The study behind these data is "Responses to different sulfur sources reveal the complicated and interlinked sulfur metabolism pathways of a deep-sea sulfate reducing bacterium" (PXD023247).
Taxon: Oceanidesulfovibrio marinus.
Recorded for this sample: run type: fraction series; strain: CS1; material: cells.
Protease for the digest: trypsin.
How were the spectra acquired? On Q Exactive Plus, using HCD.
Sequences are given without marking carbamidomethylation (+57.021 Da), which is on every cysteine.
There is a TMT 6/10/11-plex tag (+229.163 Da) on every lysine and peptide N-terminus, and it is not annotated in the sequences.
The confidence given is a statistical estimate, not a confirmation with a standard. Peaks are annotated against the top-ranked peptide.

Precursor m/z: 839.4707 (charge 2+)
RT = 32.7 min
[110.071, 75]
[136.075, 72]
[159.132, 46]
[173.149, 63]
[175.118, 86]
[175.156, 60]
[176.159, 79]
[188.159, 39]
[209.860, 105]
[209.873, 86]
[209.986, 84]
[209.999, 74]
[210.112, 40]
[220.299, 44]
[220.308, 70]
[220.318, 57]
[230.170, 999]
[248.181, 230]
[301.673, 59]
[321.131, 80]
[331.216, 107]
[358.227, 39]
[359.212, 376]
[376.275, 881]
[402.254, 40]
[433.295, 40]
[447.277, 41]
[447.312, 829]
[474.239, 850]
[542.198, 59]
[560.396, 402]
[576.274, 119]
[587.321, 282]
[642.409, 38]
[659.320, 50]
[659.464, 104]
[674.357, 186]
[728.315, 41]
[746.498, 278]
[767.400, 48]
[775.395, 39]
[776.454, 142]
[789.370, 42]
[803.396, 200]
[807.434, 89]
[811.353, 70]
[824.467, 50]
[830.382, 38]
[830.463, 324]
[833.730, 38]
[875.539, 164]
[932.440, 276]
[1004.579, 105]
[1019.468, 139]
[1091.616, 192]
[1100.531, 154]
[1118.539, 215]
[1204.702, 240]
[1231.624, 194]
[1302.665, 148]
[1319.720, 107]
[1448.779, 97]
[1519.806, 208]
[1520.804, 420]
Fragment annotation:
y1 +K	376.275
y2 +A	447.312
y3 +I	560.396
y4 +V	659.464
y5 +S	746.498
y6 +E	875.539
y7 +E	1004.579
y8 +S	1091.616
y9 +L	1204.702
y10 +D	1319.720
b1 +E	359.212
b2 +D	474.239
b3 +L	587.321
b4 +S	674.357
b5 +E	803.396
b6 +E	932.440
b7 +S	1019.468
b8 +V	1118.539
b9 +I	1231.624
b10 +A	1302.665
b8-H2O	1100.531
a1	331.216
p-H2O²⁺	830.463
whole tag	230.170
Match: EDLSEESVIAK
Confidence in the match: secure, 99%
Molecular formula: C67[13C]8H126N14[15N]2O26; Order not shown by the fragments: none